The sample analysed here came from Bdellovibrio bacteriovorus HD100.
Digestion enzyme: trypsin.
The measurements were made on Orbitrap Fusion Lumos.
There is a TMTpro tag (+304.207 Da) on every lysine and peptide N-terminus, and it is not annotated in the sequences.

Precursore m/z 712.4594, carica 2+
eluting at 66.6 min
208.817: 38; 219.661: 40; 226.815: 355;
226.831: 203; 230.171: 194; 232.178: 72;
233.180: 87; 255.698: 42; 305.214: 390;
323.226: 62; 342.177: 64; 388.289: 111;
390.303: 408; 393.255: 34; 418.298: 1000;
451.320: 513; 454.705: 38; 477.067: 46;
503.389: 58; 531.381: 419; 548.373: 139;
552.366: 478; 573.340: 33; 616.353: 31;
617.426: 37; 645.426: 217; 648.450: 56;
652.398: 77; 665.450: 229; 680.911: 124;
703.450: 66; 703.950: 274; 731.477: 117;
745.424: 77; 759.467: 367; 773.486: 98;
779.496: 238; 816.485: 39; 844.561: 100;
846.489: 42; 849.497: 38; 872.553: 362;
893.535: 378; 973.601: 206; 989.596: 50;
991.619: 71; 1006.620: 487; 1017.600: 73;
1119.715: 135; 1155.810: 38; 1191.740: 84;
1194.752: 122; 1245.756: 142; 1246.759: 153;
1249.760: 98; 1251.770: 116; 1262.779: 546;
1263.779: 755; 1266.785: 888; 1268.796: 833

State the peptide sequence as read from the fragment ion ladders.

Precursor m/z 712.4594, charge 2+, neutral mass 1422.904 Da.

y ladder, read from the C-terminal end, beginning with water plus a proton (19.018):
y1 451.320: +432.302 = K(+304.21)
y2 552.366: +101.046 = T
y3 665.450: +113.084 = L/I
y4 779.496: +114.046 = N
y5 893.535: +114.039 = N
y6 1006.620: +113.085 = L/I
Whole peptide (MH+) minus the last y ion: 417.29 = L/I with the terminal +304.21

b fragments, read from the N-terminus, starting with one proton (1.007):
b1 418.298: +417.291 = L/I with the terminal +304.21
b2 531.381: +113.083 = L/I
b3 645.426: +114.045 = N
b4 759.467: +114.041 = N
b5 872.553: +113.086 = L/I
b6 973.601: +101.048 = T
Remaining mass between the last b ion and MH+ - H2O: 432.30 = K(+304.21)

The match is the peptide IINNLTK. Its calculated mass is 1422.906 Da. Note that the steps do not separate L from I.

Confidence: 0.99
Identified fragments:
305.214,cleaved tag
342.177,int INN
390.303,a1
418.298,b1
451.320,y1
503.389,a2
531.381,b2
552.366,y2
617.426,a3
645.426,b3
665.450,y3
703.450,p-H2O^2
703.950,p-NH3^2
731.477,a4
759.467,b4
779.496,y4
844.561,a5
872.553,b5
893.535,y5
973.601,b6
989.596,y6-NH3
1006.620,y6